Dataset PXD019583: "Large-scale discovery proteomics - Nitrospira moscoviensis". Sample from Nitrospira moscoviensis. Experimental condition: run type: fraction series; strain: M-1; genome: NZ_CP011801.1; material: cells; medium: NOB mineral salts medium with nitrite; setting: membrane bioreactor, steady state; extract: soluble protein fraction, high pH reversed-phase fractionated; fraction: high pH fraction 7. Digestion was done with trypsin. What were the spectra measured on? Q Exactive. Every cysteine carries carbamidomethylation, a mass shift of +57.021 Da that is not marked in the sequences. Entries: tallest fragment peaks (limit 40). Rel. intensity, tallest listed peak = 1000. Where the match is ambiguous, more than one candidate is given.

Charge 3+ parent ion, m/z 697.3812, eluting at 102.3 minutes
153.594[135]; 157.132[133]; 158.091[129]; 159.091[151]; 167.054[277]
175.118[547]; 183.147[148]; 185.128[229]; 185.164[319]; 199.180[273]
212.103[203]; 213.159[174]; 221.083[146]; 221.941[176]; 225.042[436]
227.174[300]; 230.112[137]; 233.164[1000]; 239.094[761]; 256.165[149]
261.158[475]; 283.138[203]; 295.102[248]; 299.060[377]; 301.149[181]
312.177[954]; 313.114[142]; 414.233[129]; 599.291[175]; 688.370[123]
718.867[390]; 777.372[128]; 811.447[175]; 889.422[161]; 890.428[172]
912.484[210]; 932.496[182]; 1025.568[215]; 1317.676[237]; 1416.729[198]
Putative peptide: FLAASAIVYELTLVTADHR
Posterior probability: 99%
Other contenders: none close
Modified residues: none
Molecular formula: C96H152N24O28
Mass error: +0.5 ppm
Bond coverage: 9 of 18
From protein: PIN domain-containing protein (NITMOv2_4423, A0A0K2GIK8)
Residues: 100-118
Protein's organism: Nitrospira moscoviensis
Order not shown by the fragments: F1-L2, A3-I7, Y9-E10, L13-V14, T15-D17
Peak assignments: [(175.118, "y(1) +R"), (312.177, "y(2) +H"), (599.291, "y(5) +TAD"), (811.447, "y(7) +LV"), (912.484, "y(8) +T"), (1025.568, "y(9) +L"), (1317.676, "y(11) +YE"), (1416.729, "y(12) +V"), (261.158, "b(2) +FL"), (158.091, "y(1)-NH3"), (233.164, "a(2)"), (212.103, "internal-AAS-H2O"), (230.112, "internal-AAS"), (256.165, "internal-LAA"), (301.149, "internal-AASA")]